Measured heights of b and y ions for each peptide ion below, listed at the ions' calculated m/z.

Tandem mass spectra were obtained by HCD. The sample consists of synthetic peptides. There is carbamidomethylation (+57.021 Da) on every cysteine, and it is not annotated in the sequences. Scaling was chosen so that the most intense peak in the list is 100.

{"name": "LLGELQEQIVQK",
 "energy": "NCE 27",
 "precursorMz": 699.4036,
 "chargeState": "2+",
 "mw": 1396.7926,
 "mass": [147.113,227.175,275.171,284.197,374.240,413.239,436.745,487.324,493.287,526.324,557.809,586.320,615.382,642.862,654.382,744.425,783.425,872.484,911.483,985.568,1024.567,1114.610,1123.636,1171.632,1251.694,1284.716],
 "h": [19,58,26,17,35,35,2,17,10,8,1,12,19,22,7,39,5,51,9,46,9,10,6,100,2,5],
 "annotation": ["y1+","b2+","y2+","b3+","y3+","b4+","y7++","y4+","y8++","b5+","y9++","y10++","y5+","y11++","b6+","y6+","b7+","y7+","b8+","y8+","b9+","y9+","b10+","y10+","b11+","y11+"]}

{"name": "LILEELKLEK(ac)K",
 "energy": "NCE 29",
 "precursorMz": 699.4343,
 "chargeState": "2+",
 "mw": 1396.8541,
 "mass": [147.113,227.175,317.218,340.259,446.261,465.287,469.302,529.808,541.329,559.345,586.350,598.345,642.892,687.440,711.429,800.524,839.524,929.567,952.608,1058.609,1081.650,1171.693,1251.756,1284.777],
 "h": [9,47,23,10,8,3,6,13,3,17,100,10,23,18,5,18,2,21,5,31,9,52,5,1],
 "annotation": ["y1+","b2+","y2+","b3+","y3+","y7++","b4+","y8++","b9++","y4+","y9++","b5+","y10++","y5+","b6+","y6+","b7+","y7+","b8+","y8+","b9+","y9+","b10+","y10+"]}

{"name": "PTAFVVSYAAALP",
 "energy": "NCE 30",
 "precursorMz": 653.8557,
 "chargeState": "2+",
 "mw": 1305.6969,
 "mass": [270.145,300.192,417.213,516.282,605.329,615.350,702.382,865.445,936.483,1007.520],
 "h": [18,36,36,73,18,100,36,27,55,73],
 "annotation": ["b3+","y3+","b4+","b5+","y6+","b6+","b7+","b8+","b9+","b10+"]}

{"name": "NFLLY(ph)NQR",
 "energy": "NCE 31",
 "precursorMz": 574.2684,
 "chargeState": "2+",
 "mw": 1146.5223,
 "mass": [175.119,262.119,303.178,375.203,387.171,417.220,443.713,517.247,660.250,773.334,886.418,1033.487],
 "h": [6,35,3,33,7,9,14,2,55,100,88,2],
 "annotation": ["y1+","b2+","y2+","b3+","y5++","y3+","y6++","y7++","y4+","y5+","y6+","y7+"]}

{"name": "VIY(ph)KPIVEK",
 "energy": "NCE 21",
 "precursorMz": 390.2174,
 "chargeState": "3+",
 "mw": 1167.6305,
 "mass": [147.113,213.160,276.155,293.184,375.224,478.746,535.288,585.361,681.337,713.456,794.421],
 "h": [4,5,2,2,4,100,75,7,2,1,1],
 "annotation": ["y1+","b2+","y2+","y5++","y3+","y7++","y8++","y5+","b5+","y6+","b6+"]}

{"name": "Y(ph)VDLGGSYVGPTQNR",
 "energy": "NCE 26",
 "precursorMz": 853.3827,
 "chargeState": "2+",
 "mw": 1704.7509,
 "mass": [175.119,289.162,343.105,417.220,458.132,568.278,571.216,615.321,624.820,628.238,672.342,771.411,772.291,934.474,1021.506,1034.423,1078.528,1135.549,1248.633,1363.660],
 "h": [3,8,35,3,33,3,9,22,8,9,100,28,3,18,12,14,21,55,10,9],
 "annotation": ["y1+","y2+","b2+","y3+","b3+","y11++","b4+","y5+","y12++","b5+","y6+","y7+","b7+","y8+","y9+","b9+","y10+","y11+","y12+","y13+"]}

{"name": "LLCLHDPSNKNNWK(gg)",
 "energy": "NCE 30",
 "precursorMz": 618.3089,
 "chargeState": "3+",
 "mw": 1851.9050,
 "mass": [227.175,261.156,376.692,387.206,447.235,500.290,551.275,561.278,589.803,637.349,675.321,677.318,703.846,733.860,752.376,796.886,803.416,813.876,870.418,917.459,1004.491,1050.504,1101.544,1216.571],
 "h": [42,81,4,36,26,7,40,14,4,11,15,37,12,16,89,19,11,100,65,10,7,6,38,10],
 "annotation": ["b2+","y1+","b6++","b3+","y2+","b4+","y8++","y3+","b10++","b5+","y4+","y10++","b12++","y11++","b6+","b13++","y5+","y12++","y13++","y6+","y7+","b9+","y8+","y9+"]}

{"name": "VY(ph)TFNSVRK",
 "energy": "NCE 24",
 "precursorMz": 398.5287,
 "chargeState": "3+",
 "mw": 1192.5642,
 "mass": [147.113,201.645,245.161,302.182,303.214,343.105,375.716,402.282,426.240,444.153,489.314,524.237,547.755,591.221,603.357,705.264,750.426,792.296],
 "h": [3,1,11,5,11,21,10,17,32,30,45,3,100,13,18,4,6,1],
 "annotation": ["y1+","y3++","y4++","y5++","y2+","b2+","y6++","y3+","y7++","b3+","y4+","b8++","y8++","b4+","y5+","b5+","y6+","b6+"]}

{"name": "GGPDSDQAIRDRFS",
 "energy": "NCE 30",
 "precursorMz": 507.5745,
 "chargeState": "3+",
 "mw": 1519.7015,
 "mass": [106.050,115.050,212.103,409.219,496.767,554.281,597.797,655.310,703.837],
 "h": [4,5,2,4,24,15,65,100,27],
 "annotation": ["y1+","b2+","b3+","y3+","y8++","y9++","y10++","y11++","y12++"]}